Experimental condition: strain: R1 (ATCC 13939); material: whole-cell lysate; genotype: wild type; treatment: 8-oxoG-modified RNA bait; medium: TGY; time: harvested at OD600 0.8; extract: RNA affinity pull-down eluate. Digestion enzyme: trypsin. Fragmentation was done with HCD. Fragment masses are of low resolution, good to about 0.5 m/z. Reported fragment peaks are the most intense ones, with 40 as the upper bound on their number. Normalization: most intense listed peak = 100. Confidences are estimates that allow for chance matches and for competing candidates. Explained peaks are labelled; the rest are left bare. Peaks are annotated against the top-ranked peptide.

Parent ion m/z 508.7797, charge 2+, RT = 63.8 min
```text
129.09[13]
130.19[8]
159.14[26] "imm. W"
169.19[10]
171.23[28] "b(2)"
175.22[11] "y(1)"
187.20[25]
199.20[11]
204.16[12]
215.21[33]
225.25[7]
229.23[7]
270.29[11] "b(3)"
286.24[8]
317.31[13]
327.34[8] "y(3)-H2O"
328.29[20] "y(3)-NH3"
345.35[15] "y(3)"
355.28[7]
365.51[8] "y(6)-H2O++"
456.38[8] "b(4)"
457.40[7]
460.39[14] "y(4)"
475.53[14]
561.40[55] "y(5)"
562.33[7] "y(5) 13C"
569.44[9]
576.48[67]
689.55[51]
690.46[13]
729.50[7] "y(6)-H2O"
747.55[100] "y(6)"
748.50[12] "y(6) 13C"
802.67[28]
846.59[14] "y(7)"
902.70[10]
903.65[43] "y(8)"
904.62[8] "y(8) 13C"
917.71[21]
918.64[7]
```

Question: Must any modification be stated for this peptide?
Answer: The answer is no.

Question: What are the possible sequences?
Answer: LGVWTDAVR
Confidence: near certain
Alternatives: none close

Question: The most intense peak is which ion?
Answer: m/z 747.55, ion y(6), the last 6 residues (WTDAVR), charge 1+.

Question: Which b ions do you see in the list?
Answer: b2, b3 and b4.